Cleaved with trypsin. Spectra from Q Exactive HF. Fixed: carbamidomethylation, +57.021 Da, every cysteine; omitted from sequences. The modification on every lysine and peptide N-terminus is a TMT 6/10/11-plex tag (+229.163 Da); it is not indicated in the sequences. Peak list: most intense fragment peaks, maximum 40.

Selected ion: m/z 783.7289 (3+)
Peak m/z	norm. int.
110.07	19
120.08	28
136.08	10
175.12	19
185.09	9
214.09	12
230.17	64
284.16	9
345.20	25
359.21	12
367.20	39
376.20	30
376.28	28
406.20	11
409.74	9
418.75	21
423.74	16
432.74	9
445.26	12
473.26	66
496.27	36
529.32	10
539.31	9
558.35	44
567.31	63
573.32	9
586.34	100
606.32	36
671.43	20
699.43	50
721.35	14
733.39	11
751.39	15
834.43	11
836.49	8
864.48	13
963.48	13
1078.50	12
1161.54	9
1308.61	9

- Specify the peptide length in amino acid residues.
  A total of 19 residues.

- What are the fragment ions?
  * 110.07 = imm H
* 120.08 = imm F
* 175.12 = y1+
* 185.09 = internal-PS
* 230.17 = cleaved tag
* 284.16 = b3++
* 359.21 = b1+
* 367.20 = b5-H2O++
* 376.20 = b5++
* 406.20 = y4+
* 423.74 = b6-H2O++
* 432.74 = b6++
* 496.27 = b2+
* 539.31 = a3+
* 567.31 = b3+
* 606.32 = y6+
* 721.35 = y7+
* 733.39 = b5-H2O+
* 751.39 = b5+
* 834.43 = y8+
* 836.49 = a6+
* 864.48 = b6+
* 963.48 = y9+
* 1078.50 = y10+
* 1161.54 = y11-CH4SO+
* 1308.61 = y12-CH4SO+

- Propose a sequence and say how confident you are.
  EHAPSIIFM[+15.9949]DEIDSIGSSR
Confidence in the match: very strong, 99%
Not ruled out: none in contention

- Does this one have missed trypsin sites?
  Missed sites: 0.

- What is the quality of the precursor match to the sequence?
  Taking 783.7246 as the calculated m/z, the error equals +5.4 ppm.

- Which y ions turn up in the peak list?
  y1, y4, y6, y7, y8, y9 and y10.